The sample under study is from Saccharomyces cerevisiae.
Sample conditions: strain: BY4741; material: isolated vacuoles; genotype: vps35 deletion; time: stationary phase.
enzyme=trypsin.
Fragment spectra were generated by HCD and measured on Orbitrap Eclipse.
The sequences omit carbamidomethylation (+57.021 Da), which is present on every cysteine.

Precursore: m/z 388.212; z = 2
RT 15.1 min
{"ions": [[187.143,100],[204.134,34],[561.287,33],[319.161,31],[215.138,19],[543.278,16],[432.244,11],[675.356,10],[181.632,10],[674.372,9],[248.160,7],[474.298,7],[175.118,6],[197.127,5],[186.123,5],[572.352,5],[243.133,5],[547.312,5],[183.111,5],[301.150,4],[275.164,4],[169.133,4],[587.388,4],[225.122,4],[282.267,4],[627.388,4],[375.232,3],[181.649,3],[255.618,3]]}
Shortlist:
#1 TLEIDGK - 99%
Molecular formula: C33H58N8O13
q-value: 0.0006
Protein: GTP-binding protein YPT31/YPT8 (YPT31, P38555)
Position in protein: 54-60
Protein's organism: Saccharomyces cerevisiae
Order taken from the database: G6-K7
Peak annotations:
186.123 y2-H2O
187.143 a2
197.127 b2-H2O
204.134 y2
215.138 b2
225.122 internal LE-H2O
243.133 internal LE
301.150 y3-H2O
319.161 y3
432.244 y4
543.278 y5-H2O
561.287 y5
674.372 y6